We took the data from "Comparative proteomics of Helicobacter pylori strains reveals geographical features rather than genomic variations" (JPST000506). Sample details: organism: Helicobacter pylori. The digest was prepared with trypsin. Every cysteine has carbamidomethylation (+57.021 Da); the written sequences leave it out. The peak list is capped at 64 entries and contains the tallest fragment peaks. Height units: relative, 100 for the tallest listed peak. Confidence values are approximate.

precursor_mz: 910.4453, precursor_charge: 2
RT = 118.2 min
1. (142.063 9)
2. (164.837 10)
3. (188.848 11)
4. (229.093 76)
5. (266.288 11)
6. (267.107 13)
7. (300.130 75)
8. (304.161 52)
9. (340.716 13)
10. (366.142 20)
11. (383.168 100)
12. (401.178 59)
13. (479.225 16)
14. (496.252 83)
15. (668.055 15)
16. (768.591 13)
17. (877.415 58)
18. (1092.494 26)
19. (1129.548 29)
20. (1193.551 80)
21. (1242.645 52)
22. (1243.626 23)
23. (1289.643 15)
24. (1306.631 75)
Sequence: NNATILTNTPTLM(ox)DER 99%
Elemental formula: C74H126N22O29S
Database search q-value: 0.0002
Marked peaks:
m/z 383.168: b4-H2O
m/z 496.252: b5-H2O
m/z 1193.551: y10
m/z 229.093: b2
m/z 1306.631: y11
m/z 300.130: b3
m/z 401.178: b4
m/z 877.415: y7
m/z 304.161: y2
m/z 1129.548: y10-CH4SO
m/z 1092.494: y9